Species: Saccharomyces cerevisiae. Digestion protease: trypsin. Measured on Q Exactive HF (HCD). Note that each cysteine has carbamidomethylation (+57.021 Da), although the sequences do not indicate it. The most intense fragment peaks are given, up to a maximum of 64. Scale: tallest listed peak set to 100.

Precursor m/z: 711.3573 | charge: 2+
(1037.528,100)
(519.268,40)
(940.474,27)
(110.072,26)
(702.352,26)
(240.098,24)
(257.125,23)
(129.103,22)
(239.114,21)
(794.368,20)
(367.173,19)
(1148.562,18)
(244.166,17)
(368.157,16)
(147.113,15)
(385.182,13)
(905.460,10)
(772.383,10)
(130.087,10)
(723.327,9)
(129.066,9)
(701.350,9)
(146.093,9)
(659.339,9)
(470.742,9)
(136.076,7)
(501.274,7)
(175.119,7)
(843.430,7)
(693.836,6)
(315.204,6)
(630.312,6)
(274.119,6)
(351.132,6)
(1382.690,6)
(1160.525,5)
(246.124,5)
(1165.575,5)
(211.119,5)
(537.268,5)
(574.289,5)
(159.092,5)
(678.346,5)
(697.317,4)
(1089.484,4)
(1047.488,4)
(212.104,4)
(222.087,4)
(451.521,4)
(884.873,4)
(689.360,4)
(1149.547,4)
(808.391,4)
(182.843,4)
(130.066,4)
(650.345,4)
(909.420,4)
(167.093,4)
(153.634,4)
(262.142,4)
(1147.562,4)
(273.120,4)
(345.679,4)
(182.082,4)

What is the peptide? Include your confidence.
  QQQPPAAAEGEAPK (very high)

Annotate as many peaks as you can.
y1-18 = 129.103 | y1-17 = 130.087 | y1 = 147.113 | b2-18 = 239.114 | b2-17 = 240.098 | y2 = 244.166 | b2 = 257.125 | y3 = 315.204 | b3-18 = 367.173 | b3-17 = 368.157 | b3 = 385.182 | y10^2 = 470.742 | y11^2 = 519.268 | int. PPAAAE = 537.268 | y12-18^2 = 574.289 | y6 = 630.312 | y7 = 701.350 | precursor-18^2 = 702.352 | y8 = 772.383 | y9 = 843.430 | y10 = 940.474 | y11 = 1037.528 | y12-17 = 1148.562 | b12-18 = 1160.525

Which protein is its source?
Protein BMH1 (BMH1, P29311), residues 254 to 267.

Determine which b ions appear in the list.
b2 and b3.

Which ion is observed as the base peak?
m/z 1037.528, ion y11, the last 11 residues (PPAAAEGEAPK), charge 1+.

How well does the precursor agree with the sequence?
The mass error is +3.8 ppm, as the calculated m/z is 711.3546.